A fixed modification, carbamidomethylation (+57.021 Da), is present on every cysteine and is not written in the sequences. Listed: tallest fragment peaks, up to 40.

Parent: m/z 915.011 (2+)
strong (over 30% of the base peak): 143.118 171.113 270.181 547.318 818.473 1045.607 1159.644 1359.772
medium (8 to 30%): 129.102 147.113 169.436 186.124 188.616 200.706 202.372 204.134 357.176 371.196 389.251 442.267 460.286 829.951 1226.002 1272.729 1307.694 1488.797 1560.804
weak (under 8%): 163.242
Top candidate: GIVAESLNGGISALSAGKGK
Conf.: firm, 99%
Molecular formula: C78H137N23O27
Calculated mass: 1828.0054 Da
Matched intensity: 85%
Bonds covered: 13 of 19
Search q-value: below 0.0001
Precursor neutral mass: 1828.007 Da
Residues the ladder does not order: G1-I2, G9-I11, S12-L14, G17-K18
Fragment assignments:
  270.181 b3
  1159.644 y13
  171.113 b2
  1045.607 y12
  1359.772 y15
  818.473 y9
  547.318 y6
  143.118 a2
  460.286 y5
  1272.729 y14
  1488.797 y16
  204.134 y2
  389.251 y4
  147.113 y1
  829.951 y18++
  186.124 y2-H2O
  129.102 y1-H2O

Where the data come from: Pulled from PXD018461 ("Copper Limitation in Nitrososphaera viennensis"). The sample material stems from Nitrososphaera viennensis EN76. Recorded for this sample: strain: EN76; material: cells; treatment: copper limitation (TETA chelator); time: 13 days; extract: TRIzol protein extract. Digestion of the proteins employed trypsin. Note that the instrument was Q Exactive Plus. Where isotope peaks gave a fragment's charge, it was converted to its singly charged m/z.